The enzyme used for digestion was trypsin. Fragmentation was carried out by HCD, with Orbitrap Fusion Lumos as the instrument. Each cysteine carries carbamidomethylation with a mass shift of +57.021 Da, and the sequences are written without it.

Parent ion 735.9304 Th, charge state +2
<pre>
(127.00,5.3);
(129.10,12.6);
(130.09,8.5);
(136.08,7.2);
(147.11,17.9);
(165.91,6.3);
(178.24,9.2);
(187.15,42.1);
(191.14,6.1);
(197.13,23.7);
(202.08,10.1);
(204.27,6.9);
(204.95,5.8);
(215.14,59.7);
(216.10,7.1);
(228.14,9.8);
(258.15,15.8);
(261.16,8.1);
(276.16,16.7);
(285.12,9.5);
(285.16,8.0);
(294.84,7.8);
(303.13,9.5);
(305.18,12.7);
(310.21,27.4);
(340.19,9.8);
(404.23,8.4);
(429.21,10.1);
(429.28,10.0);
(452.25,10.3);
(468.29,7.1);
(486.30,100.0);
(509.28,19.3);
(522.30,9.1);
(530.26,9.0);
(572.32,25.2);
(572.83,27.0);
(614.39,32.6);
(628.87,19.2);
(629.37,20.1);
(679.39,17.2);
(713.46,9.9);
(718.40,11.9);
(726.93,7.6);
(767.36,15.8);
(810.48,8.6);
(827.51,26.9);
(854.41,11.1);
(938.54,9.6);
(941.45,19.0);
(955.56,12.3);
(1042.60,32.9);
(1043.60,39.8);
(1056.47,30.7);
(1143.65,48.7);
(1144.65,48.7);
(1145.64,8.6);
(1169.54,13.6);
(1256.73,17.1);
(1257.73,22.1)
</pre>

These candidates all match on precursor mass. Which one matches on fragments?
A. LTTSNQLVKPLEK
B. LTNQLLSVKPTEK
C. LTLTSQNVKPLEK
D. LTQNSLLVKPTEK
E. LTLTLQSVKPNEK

Chosen: C (LTLTSQNVKPLEK).

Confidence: 0.99
Fragment ions:
- 129.10: y1-H2O
- 130.09: y1-NH3
- 147.11: y1
- 187.15: a2
- 197.13: b2-H2O
- 215.14: b2
- 216.10: SQ internal
- 258.15: y2-H2O
- 276.16: y2
- 310.21: b3-H2O
- 340.19: PLE internal
- 429.21: SQNV internal
- 429.28: b4
- 468.29: y4-H2O
- 486.30: y4
- 572.32: y10++
- 614.39: y5
- 628.87: y11++
- 629.37: y11++ iso1
- 679.39: y12++
- 713.46: y6
- 726.93: precursor-H2O++
- 810.48: y7-NH3
- 827.51: y7
- 938.54: y8-NH3
- 955.56: y8
- 1042.60: y9
- 1043.60: y9 iso1
- 1143.65: y10
- 1144.65: y10 iso1
- 1256.73: y11
- 1257.73: y11 iso1